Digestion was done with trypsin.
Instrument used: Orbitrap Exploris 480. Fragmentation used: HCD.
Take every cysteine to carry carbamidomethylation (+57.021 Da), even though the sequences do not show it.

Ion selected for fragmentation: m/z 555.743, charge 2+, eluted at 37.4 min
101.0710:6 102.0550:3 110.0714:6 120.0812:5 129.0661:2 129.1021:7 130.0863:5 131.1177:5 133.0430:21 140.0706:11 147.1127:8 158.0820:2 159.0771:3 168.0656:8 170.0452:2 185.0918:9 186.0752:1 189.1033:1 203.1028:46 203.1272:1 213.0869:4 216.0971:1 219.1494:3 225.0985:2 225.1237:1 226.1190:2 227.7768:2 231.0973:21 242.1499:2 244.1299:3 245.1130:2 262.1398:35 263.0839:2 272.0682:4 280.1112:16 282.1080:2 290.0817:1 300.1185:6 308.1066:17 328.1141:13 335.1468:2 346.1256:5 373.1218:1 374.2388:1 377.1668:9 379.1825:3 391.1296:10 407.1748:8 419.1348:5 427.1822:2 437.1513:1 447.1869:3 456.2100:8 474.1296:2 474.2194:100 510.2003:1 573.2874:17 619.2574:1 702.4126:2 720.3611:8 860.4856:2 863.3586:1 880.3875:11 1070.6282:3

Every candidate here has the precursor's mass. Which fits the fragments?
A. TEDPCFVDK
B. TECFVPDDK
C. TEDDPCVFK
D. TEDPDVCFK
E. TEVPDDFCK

Answer: B, TECFVPDDK. b and y ions that find a matching peak: 5 for A, 9 for B, 4 for C, 4 for D and 3 for E.

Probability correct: 99%
Identified fragments: 147.11 y1, 262.14 y2, 377.17 y3, 474.22 y4, 573.29 y5, 720.36 y6, 880.39 y7, 231.10 b2, 391.13 b3, 129.10 y1-H2O, 130.09 y1-NH3, 244.13 y2-H2O, 245.11 y2-NH3, 456.21 y4-H2O, 863.36 y7-NH3, 213.09 b2-H2O, 373.12 b3-H2O, 619.26 b5-H2O, 203.10 a2, 272.07 internal EC-H2O, 280.11 internal CF-CO, 290.08 internal EC, 308.11 internal CF, 328.11 internal PDD, 407.17 internal CFV, 427.18 internal VPDD, 437.15 internal ECF, 102.06 E immonium, 120.08 F immonium, 133.04 C(cam) immonium